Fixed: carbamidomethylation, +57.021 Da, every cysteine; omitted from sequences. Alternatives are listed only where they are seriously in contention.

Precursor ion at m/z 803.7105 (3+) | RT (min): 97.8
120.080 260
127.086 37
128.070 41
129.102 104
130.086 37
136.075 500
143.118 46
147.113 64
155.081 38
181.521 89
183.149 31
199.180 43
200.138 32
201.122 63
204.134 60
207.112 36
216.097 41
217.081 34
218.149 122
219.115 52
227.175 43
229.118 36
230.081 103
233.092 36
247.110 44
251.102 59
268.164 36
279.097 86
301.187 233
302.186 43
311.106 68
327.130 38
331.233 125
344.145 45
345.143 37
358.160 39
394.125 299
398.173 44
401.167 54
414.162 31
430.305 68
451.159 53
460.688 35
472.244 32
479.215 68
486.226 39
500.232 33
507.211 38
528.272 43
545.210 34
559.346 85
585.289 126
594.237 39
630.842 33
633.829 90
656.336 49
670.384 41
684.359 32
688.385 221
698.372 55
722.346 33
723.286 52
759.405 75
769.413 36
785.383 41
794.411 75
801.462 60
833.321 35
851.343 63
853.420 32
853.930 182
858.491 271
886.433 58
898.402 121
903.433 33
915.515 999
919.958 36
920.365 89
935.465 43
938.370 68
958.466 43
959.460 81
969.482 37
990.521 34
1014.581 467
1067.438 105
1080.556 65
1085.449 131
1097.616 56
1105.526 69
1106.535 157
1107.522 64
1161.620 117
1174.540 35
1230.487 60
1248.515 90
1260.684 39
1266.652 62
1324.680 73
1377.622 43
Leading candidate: YDDLSEQSFYM[Oxidation]VGGIEEVIAK 99%
PTMs: oxidation on M11
Theoretical neutral mass: 2408.1094 Da
Mass error: +0.1 ppm
Cleavages seen: 19 of 20
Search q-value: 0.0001
Precursor neutral mass: 2408.110 Da
Order not shown by the fragments: Y1-D2
Ion assignments: 120.080: immonium F, 129.102: y1-H2O, 130.086: y1-NH3, 136.075: immonium Y, 147.113: y1, 200.138: y2-H2O, 201.122: y2-NH3, 216.097: internal QS, 217.081: internal SE, 218.149: y2, 219.115: internal M[Oxidation]V-CO, 229.118: internal DL, 247.110: internal M[Oxidation]V, 251.102: a2, 279.097: b2, 311.106: internal YM[Oxidation], 327.130: internal SEQ-H2O, 331.233: y3, 344.145: internal DDL, 345.143: internal SEQ, 358.160: internal EEV, 394.125: b3, 398.173: internal SFY, 430.305: y4, 479.215: a4, 507.211: b4, 545.210: internal SFYM[Oxidation], 559.346: y5, 594.237: b5, 670.384: y6-H2O, 688.385: y6, 723.286: b6, 801.462: y7, 833.321: b7-H2O, 851.343: b7, 858.491: y8, 915.515: y9, 920.365: b8-H2O, 938.370: b8, 1014.581: y10, 1067.438: b9-H2O, 1085.449: b9, 1097.616: y11-CH4SO, 1161.620: y11, 1230.487: b10-H2O, 1248.515: b10, 1260.684: y12-CH4SO, 1324.680: y12

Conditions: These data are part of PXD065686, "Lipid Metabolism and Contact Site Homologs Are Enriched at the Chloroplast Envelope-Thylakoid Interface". The material is from Lathyrus oleraceus. The sample: material: chloroplast membrane fraction; extract: sucrose gradient membrane fraction, in-gel tryptic digest. Protease for the digest: trypsin. The spectra were recorded on Orbitrap Eclipse.